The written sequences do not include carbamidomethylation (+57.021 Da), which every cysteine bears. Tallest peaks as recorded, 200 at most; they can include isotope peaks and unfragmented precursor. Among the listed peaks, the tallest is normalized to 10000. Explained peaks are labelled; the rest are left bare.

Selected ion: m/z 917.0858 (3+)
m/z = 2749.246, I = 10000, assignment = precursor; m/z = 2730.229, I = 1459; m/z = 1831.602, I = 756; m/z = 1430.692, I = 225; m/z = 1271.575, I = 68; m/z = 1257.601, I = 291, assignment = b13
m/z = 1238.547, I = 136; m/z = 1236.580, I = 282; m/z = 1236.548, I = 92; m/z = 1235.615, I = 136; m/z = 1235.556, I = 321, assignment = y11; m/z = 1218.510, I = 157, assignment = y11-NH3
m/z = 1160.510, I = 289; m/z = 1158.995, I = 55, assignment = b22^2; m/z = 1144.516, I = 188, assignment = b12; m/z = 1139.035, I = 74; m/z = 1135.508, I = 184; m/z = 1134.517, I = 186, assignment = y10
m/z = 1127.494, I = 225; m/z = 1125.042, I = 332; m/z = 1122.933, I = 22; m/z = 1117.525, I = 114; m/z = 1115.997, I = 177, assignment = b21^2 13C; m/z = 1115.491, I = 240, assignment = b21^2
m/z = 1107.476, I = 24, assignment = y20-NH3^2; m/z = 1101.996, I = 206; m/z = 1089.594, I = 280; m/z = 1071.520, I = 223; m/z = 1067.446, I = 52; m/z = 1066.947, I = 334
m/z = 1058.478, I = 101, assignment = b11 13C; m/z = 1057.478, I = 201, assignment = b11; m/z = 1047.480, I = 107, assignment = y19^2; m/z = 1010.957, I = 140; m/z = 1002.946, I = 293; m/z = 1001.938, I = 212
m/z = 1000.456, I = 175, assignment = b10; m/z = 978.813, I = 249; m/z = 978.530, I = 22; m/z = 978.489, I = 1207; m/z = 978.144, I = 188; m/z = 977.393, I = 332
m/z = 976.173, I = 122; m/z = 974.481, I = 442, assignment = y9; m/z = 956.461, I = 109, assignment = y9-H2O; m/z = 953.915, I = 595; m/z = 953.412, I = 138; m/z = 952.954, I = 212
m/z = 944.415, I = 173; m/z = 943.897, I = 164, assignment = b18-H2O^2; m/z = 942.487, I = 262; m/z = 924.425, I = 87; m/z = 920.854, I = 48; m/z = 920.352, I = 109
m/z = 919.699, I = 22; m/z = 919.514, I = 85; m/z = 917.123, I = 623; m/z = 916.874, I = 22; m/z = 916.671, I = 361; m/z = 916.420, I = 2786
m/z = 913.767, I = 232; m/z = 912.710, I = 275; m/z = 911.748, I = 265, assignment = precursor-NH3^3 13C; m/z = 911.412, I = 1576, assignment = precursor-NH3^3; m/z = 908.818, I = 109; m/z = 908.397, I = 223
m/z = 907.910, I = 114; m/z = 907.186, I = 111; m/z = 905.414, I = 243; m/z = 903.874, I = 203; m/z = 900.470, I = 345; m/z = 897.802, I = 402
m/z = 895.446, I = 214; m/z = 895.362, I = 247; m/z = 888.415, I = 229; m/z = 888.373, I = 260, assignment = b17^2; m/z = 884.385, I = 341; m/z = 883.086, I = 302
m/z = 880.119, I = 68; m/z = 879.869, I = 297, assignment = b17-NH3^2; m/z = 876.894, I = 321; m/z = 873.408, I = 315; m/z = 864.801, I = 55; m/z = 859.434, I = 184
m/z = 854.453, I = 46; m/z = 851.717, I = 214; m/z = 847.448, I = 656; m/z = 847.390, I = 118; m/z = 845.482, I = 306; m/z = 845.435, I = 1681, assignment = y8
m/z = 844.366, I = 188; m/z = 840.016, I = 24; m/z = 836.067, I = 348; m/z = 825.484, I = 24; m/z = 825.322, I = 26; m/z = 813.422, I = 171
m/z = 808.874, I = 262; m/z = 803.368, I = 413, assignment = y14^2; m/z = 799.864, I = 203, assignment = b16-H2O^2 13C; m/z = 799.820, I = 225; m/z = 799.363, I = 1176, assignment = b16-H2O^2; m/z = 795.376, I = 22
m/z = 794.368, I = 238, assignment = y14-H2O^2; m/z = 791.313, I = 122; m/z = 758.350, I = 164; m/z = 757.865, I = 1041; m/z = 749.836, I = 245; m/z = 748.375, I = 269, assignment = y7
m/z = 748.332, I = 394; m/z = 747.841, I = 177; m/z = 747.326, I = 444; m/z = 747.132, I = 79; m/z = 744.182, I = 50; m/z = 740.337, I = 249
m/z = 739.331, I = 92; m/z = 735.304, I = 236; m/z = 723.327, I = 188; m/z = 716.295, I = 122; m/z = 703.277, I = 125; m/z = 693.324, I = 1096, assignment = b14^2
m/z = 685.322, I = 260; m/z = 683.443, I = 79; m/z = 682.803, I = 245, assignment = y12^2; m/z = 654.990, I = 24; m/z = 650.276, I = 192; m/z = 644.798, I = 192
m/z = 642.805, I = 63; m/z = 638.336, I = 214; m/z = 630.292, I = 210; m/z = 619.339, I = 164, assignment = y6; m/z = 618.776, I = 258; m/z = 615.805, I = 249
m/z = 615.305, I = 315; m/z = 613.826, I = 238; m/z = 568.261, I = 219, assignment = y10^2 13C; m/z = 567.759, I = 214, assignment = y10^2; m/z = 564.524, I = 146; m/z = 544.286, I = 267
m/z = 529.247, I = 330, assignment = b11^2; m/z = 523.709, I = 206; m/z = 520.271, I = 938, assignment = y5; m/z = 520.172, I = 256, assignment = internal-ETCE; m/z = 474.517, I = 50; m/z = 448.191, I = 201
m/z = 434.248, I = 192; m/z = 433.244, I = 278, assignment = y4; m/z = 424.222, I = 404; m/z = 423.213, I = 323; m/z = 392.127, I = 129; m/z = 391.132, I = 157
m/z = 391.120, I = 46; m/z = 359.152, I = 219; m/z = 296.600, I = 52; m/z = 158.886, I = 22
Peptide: VSGSSTHGTWGSLQETCEPEVSGTQK 99%
Molecular formula: C113H177N33O45S; Theoretical neutral mass: 2748.2297 Da; Precursor error: +2.1 ppm; Share of listed intensity explained: 44%; Source protein: Trinucleotide repeat-containing gene 6A protein (Tnrc6a, Q3UHK8); Taxon: Mus musculus

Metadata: The sample was prepared from Mus musculus. Experimental condition: material: bone marrow myeloma cells; treatment: immunoprecipitation with anti-YBX1 antibody; extract: YBX1 immunoprecipitate, in-gel trypsin digest. The peptides come from proteins digested with trypsin. Measured on Q Exactive HF (CID).